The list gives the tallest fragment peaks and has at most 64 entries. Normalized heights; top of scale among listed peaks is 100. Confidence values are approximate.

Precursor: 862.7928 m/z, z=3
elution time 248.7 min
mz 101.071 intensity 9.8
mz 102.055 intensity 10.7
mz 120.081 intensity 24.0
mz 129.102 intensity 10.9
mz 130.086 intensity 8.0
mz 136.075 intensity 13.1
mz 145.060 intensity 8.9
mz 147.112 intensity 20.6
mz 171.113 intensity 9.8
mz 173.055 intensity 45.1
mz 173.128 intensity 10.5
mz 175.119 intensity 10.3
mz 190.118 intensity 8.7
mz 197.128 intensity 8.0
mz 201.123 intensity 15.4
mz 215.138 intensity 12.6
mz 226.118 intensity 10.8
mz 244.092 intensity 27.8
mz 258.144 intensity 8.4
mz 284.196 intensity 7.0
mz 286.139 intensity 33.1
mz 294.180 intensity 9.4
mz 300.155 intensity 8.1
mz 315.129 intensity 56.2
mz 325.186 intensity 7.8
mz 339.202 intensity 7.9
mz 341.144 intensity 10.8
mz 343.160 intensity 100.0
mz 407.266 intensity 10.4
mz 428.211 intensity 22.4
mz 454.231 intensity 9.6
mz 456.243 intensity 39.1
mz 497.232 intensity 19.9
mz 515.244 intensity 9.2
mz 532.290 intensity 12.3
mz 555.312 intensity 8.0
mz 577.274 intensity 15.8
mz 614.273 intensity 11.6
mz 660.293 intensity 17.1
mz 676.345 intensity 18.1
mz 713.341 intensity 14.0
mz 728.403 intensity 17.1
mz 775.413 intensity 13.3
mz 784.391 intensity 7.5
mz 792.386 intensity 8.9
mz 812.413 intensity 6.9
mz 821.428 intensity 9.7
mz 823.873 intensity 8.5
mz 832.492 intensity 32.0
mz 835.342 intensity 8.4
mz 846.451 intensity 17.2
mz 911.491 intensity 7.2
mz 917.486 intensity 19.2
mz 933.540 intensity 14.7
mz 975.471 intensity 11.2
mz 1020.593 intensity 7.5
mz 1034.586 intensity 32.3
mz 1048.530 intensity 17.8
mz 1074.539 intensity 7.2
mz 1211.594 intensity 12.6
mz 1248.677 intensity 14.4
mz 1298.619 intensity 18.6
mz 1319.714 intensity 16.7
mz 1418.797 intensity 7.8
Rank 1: [Carbamyl]-ELGLVDGQELAVADVTTPQTVLFK
Chance of being right: 99%
PTMs: carbamylation on the N-terminus
Calculated monoisotopic mass: 2585.3588 Da
Explained intensity: 58%
Protein match: NEDD8-activating enzyme E1 catalytic subunit (UBA3, Q8TBC4)
Order not fixed by the main ion series: D6-A11, D14-V15, P18-V21
Fragment annotation:
mz 101.071 intensity 9.8 [immonium Q]
mz 102.055 intensity 10.7 [immonium E]
mz 120.081 intensity 24.0 [immonium F]
mz 129.102 intensity 10.9 [y1-H2O]
mz 130.086 intensity 8.0 [y1-NH3]
mz 136.075 intensity 13.1 [?]
mz 145.060 intensity 8.9 [a1]
mz 147.112 intensity 20.6 [y1]
mz 171.113 intensity 9.8 [int LG]
mz 173.055 intensity 45.1 [b1]
mz 173.128 intensity 10.5 [int VT-CO]
mz 175.119 intensity 10.3 [?]
mz 190.118 intensity 8.7 [?]
mz 197.128 intensity 8.0 [?]
mz 201.123 intensity 15.4 [int VT]
mz 215.138 intensity 12.6 [?]
mz 226.118 intensity 10.8 [int PQ]
mz 244.092 intensity 27.8 [?]
mz 258.144 intensity 8.4 [a2]
mz 284.196 intensity 7.0 [int LGL]
mz 286.139 intensity 33.1 [b2]
mz 294.180 intensity 9.4 [y2]
mz 300.155 intensity 8.1 [int TTP]
mz 315.129 intensity 56.2 [int GQE]
mz 325.186 intensity 7.8 [?]
mz 339.202 intensity 7.9 [?]
mz 341.144 intensity 10.8 [?]
mz 343.160 intensity 100.0 [b3]
mz 407.266 intensity 10.4 [y3]
mz 428.211 intensity 22.4 [int GQEL]
mz 454.231 intensity 9.6 [?]
mz 456.243 intensity 39.1 [b4]
mz 497.232 intensity 19.9 [?]
mz 515.244 intensity 9.2 [?]
mz 532.290 intensity 12.3 [?]
mz 555.312 intensity 8.0 [b5]
mz 577.274 intensity 15.8 [?]
mz 614.273 intensity 11.6 [?]
mz 660.293 intensity 17.1 [?]
mz 676.345 intensity 18.1 [?]
mz 713.341 intensity 14.0 [?]
mz 728.403 intensity 17.1 [?]
mz 775.413 intensity 13.3 [?]
mz 784.391 intensity 7.5 [?]
mz 792.386 intensity 8.9 [?]
mz 812.413 intensity 6.9 [?]
mz 821.428 intensity 9.7 [?]
mz 823.873 intensity 8.5 [?]
mz 832.492 intensity 32.0 [y7]
mz 835.342 intensity 8.4 [?]
mz 846.451 intensity 17.2 [?]
mz 911.491 intensity 7.2 [?]
mz 917.486 intensity 19.2 [?]
mz 933.540 intensity 14.7 [y8]
mz 975.471 intensity 11.2 [?]
mz 1020.593 intensity 7.5 [?]
mz 1034.586 intensity 32.3 [y9]
mz 1048.530 intensity 17.8 [?]
mz 1074.539 intensity 7.2 [?]
mz 1211.594 intensity 12.6 [?]
mz 1248.677 intensity 14.4 [y11]
mz 1298.619 intensity 18.6 [?]
mz 1319.714 intensity 16.7 [y12]
mz 1418.797 intensity 7.8 [y13]

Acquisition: Taxon: Homo sapiens. Sample conditions: material: cell line; strain: 59M. Cleavage enzyme: trypsin. Fragmentation method: HCD.